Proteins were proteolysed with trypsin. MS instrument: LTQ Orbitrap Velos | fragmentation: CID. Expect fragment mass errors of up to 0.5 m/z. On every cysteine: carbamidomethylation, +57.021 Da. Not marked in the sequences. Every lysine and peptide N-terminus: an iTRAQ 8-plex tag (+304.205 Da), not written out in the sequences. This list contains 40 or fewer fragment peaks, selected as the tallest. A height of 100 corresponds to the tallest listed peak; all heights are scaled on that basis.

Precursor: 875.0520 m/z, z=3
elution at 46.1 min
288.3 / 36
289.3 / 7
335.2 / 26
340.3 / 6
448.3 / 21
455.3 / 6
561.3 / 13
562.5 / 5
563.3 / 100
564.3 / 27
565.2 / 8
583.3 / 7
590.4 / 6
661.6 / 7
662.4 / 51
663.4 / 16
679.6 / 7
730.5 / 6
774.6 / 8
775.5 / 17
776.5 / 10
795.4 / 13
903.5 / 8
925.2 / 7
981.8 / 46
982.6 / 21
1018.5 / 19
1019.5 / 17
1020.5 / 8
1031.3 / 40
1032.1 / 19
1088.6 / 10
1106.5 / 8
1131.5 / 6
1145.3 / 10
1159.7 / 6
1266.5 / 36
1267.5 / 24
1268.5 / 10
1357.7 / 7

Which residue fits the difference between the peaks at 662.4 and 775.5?
Measured gap 113.1 versus residue mass 113.1: a match to leucine or isoleucine (L/I).

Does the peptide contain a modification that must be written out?
Yes. To be listed: oxidation on M2.

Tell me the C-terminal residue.
R = arginine.

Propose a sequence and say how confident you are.
DM(+15.99)YECSCPELDQLVDICR
Reliability: 99%

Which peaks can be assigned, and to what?
563.3 is y4; 662.4 is y5; 981.8 is b13++; 1031.3 is b14++; 1266.5 is b7; 564.3 is y4 13C; 335.2 is y2; 1267.5 is b7 13C; 448.3 is y3; 1018.5 is y8; 775.5 is y6; 663.4 is y5 13C; 1088.6 is b15++; 776.5 is y6 13C; 1145.3 is b16++; 1106.5 is b6; 903.5 is y7; 1357.7 is y11; 925.2 is b12++; 679.6 is y11++; 730.5 is b3; 1131.5 is y9

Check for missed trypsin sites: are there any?
It has none.

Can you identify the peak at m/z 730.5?
m/z 730.5: b3, the first 3 residues (DMY), charge 1+.